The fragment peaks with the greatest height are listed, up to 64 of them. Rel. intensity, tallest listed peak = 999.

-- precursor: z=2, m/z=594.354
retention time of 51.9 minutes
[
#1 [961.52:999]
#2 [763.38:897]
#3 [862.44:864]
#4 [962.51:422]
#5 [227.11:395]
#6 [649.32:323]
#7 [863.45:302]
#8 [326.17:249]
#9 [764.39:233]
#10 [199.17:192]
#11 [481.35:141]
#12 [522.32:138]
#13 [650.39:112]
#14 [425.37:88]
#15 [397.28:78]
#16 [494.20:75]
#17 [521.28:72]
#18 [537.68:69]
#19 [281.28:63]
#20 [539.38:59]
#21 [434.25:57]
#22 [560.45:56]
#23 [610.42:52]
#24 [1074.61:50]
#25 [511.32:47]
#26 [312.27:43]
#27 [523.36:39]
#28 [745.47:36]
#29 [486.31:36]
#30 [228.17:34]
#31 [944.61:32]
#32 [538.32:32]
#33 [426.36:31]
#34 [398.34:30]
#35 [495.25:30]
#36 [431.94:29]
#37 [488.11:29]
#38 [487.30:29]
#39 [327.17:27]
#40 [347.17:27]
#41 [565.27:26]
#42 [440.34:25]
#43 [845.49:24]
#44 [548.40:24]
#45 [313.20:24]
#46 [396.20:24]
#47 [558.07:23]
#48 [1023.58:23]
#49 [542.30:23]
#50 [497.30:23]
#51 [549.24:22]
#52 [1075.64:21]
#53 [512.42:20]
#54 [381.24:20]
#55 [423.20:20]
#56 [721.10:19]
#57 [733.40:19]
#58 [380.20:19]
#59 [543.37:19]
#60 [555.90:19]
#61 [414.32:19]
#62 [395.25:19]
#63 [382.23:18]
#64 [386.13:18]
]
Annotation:
* 199.17 = a2
* 227.11 = b2
* 326.17 = b3
* 347.17 = y3
* 397.28 = a4
* 425.37 = b4
* 426.36 = b4 iso1
* 434.25 = y4
* 481.35 = y10^2
* 511.32 = a5
* 522.32 = b5-NH3
* 523.36 = b5-NH3 iso1
* 539.38 = b5
* 610.42 = b6
* 649.32 = y7
* 745.47 = y8-H2O
* 763.38 = y8
* 764.39 = y8 iso1
* 845.49 = y9-NH3
* 862.44 = y9
* 863.45 = y9 iso1
* 961.52 = y10
* 962.51 = y10 iso1
* 1023.58 = b11-H2O
* 1074.61 = y11
* 1075.64 = y11 iso1
ID: ILVVNAGSSSIK (firm)
Molecular formula: C52H94N14O17
Calculated monoisotopic mass: 1186.6921 Da
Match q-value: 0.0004
Protein: Acetate kinase (ackA, Q600F0)
Neutral mass: 1186.693 Da

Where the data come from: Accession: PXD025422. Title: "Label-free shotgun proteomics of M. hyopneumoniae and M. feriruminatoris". Species in the dataset: Mesomycoplasma hyopneumoniae 232 and Mycoplasma feriruminatoris. Whole-proteome label-free shotgun comparison of a slow-growing mycoplasma (M. hyopneumoniae) and a fast-growing one (M. feriruminatoris) to study proteome features linked to growth rate. Cells of each species were grown in their own medium, lysed with urea or SDS buffer, with two biological replicates per condition and species. Sample conditions: strain: 232; material: cells; medium: Hayflick medium without glucose with 0.5% sodium pyruvate; time: 48 h growth. Protease used: trypsin. Setup: LTQ Orbitrap Velos, CID. Fragments were measured at unit resolution, so match them within 0.5 m/z.